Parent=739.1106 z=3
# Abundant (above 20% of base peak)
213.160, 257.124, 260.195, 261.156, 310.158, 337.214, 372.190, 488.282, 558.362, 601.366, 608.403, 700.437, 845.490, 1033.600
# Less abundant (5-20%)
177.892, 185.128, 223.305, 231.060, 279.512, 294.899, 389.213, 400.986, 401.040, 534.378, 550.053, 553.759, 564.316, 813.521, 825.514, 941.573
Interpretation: EHLLALSVLGIQQLVLVQNK
Match confidence: 0.90
PTMs: none
Calculated mass: 2214.3100 Da
Precursor error: -0.0 ppm
Intensity explained: 65%
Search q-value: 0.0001
From protein: protein-synthesizing GTPase (eif2g, A0A060HNT1)
Assigned peaks: 185.128 -> internal-LA | 213.160 -> internal-VL | 257.124 -> internal-QQ | 261.156 -> y(2) | 372.190 -> y(3)-NH3 | 389.213 -> y(3) | 488.282 -> y(4) | 564.316 -> b(5) | 601.366 -> y(5) | 700.437 -> y(6) | 813.521 -> y(7) | 845.490 -> b(8)-H2O | 941.573 -> y(8) | 1033.600 -> b(10)

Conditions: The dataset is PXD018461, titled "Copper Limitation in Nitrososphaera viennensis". Organism: Nitrososphaera viennensis EN76. Sample details: strain: EN76; material: cells; treatment: copper limitation (TETA chelator); time: 13 days; extract: TRIzol protein extract. Proteolysis: trypsin. What were the spectra measured on? Q Exactive Plus. The software merged each recognised isotope cluster into one peak at charge 1.